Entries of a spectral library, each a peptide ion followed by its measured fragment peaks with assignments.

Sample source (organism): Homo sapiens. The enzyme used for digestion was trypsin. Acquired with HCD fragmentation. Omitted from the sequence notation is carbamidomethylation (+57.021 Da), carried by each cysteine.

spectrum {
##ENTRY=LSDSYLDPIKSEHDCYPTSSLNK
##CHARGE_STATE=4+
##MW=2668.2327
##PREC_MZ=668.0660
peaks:
pic 193.097 / 0.34
pic 201.124 / 0.31 b2
pic 203.067 / 0.26 internal SD
pic 210.025 / 0.38
pic 226.118 / 0.14
pic 261.157 / 0.44 y2
pic 348.119 / 0.33 internal DSY-H2O
pic 359.028 / 0.25
pic 366.130 / 0.23 internal DSY
pic 374.239 / 0.12 y3
pic 435.151 / 0.13
pic 602.368 / 0.13
pic 626.302 / 0.27
pic 633.006 / 0.13
pic 633.343 / 0.55
pic 650.799 / 0.13
pic 659.335 / 0.13
pic 665.815 / 0.12
pic 666.319 / 0.14 b12-NH3^2+
pic 732.403 / 0.36
pic 739.353 / 0.28
pic 746.407 / 1.00 y7
pic 785.706 / 0.47
pic 816.412 / 0.25
pic 823.715 / 0.34 y21^3+
pic 830.471 / 0.28
pic 833.451 / 0.36
pic 847.058 / 0.24
pic 849.394 / 0.14
pic 849.891 / 0.33
pic 852.726 / 0.37 y22^3+
pic 909.464 / 0.14 y8
pic 938.449 / 0.85 y16^2+
pic 939.943 / 0.13
pic 995.957 / 0.54 y17^2+
pic 1052.509 / 0.34 y18^2+
pic 1052.997 / 0.14
pic 1069.502 / 0.25 y9
pic 1184.529 / 0.24 y10
pic 1185.552 / 0.13
}
Match confidence: almost certain